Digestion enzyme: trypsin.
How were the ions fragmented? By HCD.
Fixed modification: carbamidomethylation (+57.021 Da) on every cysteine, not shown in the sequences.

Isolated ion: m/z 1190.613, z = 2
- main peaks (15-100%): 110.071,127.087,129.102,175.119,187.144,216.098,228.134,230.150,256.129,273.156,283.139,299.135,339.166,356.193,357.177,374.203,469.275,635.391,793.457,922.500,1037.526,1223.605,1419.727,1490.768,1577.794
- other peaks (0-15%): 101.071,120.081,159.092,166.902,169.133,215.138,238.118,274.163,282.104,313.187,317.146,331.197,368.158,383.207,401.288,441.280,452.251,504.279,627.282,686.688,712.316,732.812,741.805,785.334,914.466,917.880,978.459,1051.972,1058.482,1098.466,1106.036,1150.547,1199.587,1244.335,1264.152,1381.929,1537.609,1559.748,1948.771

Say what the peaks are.
175.119	y1+ +R
401.288	y3+ +LI
635.391	y5+ +SF
793.457	y7+ +SA
922.500	y8+ +E
1037.526	y9+ +D
1223.605	y10+ +W
1419.727	y12+ +PV
1490.768	y13+ +A
1577.794	y14+ +S
273.156	b2+ +(carb)-TK
374.203	b3+ +T
256.129	b2-NH3+
356.193	b3-H2O+
357.177	b3-NH3+
469.275	b4-H2O+
187.144	internal TI-CO
215.138	internal TI
216.098	internal SQ
230.150	internal KT
299.135	internal SQT-H2O
317.146	internal SQT
383.207	internal PVW
627.282	internal PVWDE
101.071	imm Q
120.081	imm F
159.092	imm W

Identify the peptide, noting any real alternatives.
(carb)-TKTISQTSAPVWDESASFLIR
Match confidence: very high

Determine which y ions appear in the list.
y1, y3, y5, y7, y8, y9, y10, y12, y13 and y14.